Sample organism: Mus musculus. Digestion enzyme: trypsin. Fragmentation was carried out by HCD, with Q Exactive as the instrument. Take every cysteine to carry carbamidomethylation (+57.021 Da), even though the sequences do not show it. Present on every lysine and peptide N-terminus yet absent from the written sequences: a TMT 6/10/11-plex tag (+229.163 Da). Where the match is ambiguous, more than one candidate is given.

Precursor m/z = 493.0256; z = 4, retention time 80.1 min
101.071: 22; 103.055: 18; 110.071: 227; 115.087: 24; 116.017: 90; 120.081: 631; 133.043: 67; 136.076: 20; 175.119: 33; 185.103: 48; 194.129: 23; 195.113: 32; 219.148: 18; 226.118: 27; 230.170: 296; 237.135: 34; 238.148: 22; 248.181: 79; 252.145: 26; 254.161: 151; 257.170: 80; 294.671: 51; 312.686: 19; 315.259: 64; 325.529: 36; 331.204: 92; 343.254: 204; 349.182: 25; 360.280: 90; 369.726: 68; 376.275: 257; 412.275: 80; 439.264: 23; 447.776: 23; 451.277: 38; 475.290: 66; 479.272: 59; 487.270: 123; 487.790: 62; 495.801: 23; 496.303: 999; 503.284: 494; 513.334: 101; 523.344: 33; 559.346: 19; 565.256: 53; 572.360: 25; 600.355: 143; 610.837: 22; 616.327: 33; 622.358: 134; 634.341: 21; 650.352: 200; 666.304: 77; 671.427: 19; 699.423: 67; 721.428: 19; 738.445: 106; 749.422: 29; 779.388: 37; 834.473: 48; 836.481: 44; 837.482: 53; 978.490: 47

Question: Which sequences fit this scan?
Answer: ICFVNDPRPQHK
Posterior probability: 0.99

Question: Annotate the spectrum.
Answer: 376.275 is y1, 513.334 is y2, 257.170 is y2++, 738.445 is y4, 369.726 is y4++, 447.776 is y5++, 496.303 is y6++, 331.204 is y6+++, 610.837 is y8++, 343.254 is b1, 503.284 is b2, 650.352 is b3, 749.422 is b4, 978.490 is b6, 616.327 is b8++, 312.686 is y3-NH3++, 439.264 is y5-NH3++, 487.790 is y6-NH3++, 315.259 is a1, 475.290 is a2, 622.358 is a3, 721.428 is a4, 226.118 is PQ internal, 254.161 is PR internal, 479.272 is PRPQ internal, 101.071 is imm(Q), 110.071 is imm(H), 120.081 is imm(F), 133.043 is imm(C(cam)), 230.170 is tag ion

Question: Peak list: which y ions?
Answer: y1, y2, y4, y5, y6 and y8.